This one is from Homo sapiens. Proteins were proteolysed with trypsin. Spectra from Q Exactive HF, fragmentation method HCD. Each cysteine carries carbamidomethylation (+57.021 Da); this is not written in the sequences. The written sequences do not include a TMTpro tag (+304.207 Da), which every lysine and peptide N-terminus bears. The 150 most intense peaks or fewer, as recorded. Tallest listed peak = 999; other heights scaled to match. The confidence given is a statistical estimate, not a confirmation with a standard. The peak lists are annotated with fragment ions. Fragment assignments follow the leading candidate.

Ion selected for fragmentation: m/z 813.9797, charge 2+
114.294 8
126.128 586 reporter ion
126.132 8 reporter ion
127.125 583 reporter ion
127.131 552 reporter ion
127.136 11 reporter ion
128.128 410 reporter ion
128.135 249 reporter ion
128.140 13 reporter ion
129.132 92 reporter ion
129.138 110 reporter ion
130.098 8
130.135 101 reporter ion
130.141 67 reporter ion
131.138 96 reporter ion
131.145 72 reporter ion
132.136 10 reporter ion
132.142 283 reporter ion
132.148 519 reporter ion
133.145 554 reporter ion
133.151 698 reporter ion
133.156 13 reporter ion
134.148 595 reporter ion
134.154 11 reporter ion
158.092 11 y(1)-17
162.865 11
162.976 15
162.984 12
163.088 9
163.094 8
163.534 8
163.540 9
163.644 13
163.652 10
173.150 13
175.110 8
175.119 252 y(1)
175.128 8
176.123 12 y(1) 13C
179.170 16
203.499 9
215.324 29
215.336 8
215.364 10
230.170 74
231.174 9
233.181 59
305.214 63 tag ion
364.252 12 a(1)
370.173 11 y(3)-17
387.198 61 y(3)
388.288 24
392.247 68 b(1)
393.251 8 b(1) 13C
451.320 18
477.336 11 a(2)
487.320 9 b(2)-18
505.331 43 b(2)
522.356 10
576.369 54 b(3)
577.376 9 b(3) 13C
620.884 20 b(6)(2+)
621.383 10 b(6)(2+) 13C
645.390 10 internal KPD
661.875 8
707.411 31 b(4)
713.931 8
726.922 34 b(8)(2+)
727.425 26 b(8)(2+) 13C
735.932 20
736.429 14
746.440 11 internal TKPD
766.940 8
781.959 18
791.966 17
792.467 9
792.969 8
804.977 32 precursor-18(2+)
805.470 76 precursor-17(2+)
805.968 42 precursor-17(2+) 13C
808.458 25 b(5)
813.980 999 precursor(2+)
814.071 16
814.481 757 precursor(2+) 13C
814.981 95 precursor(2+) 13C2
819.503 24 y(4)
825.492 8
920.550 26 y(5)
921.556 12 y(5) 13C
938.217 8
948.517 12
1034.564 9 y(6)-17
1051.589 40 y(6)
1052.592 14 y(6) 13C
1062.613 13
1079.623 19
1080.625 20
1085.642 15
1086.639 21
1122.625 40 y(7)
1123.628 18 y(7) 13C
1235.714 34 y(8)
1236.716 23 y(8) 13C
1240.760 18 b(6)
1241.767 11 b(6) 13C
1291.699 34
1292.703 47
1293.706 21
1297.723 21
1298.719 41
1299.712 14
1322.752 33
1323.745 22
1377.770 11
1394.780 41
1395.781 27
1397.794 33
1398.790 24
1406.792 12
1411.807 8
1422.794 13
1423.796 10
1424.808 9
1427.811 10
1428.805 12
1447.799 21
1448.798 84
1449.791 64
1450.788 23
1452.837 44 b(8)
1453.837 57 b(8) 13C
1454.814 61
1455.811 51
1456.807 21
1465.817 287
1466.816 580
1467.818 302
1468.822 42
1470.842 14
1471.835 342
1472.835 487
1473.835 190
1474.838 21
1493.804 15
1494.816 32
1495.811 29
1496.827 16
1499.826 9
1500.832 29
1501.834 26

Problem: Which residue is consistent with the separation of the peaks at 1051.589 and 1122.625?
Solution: Gap 71.036: alanine (A), residue mass 71.037.

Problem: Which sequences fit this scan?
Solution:
1) SLAMTKPDR (99%)